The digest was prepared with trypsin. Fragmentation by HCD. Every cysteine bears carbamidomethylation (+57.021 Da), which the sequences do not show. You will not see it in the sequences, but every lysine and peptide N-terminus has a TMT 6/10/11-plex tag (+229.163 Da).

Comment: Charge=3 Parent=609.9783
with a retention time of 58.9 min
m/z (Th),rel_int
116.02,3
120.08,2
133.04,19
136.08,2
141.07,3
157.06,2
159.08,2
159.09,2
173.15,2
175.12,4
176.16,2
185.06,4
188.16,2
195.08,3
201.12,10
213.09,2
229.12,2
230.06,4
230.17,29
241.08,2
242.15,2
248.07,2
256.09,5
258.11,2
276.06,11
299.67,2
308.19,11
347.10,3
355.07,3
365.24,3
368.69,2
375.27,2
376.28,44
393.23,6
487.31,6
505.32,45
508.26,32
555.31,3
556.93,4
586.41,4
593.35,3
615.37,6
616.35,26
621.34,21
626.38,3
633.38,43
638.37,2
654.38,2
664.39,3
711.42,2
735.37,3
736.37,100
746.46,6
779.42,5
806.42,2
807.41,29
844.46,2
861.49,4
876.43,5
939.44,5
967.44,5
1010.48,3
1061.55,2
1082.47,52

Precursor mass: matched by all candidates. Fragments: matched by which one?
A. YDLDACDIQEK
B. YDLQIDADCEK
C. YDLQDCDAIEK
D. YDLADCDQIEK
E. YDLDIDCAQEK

A, namely YDLDACDIQEK. How many b and y ions does each candidate match? 12 for A, 5 for B, 5 for C, 10 for D and 7 for E.

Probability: 99%
Peak identities:
133.04 immonium C(cam)
136.08 immonium Y
201.12 DL-CO internal
229.12 DL internal
230.17 tag ion
242.15 IQ internal
248.07 CD-CO internal
258.11 QE internal
276.06 CD internal
308.19 y3-H2O++
347.10 DAC internal
365.24 a1
376.28 y1
393.23 b1
487.31 y2-H2O
505.32 y2
508.26 b2
593.35 a3
615.37 y3-H2O
616.35 y3-NH3
621.34 b3
633.38 y3
736.37 b4
746.46 y4
779.42 a5
807.41 b5
844.46 y5-NH3
861.49 y5
939.44 a6
967.44 b6
1082.47 b7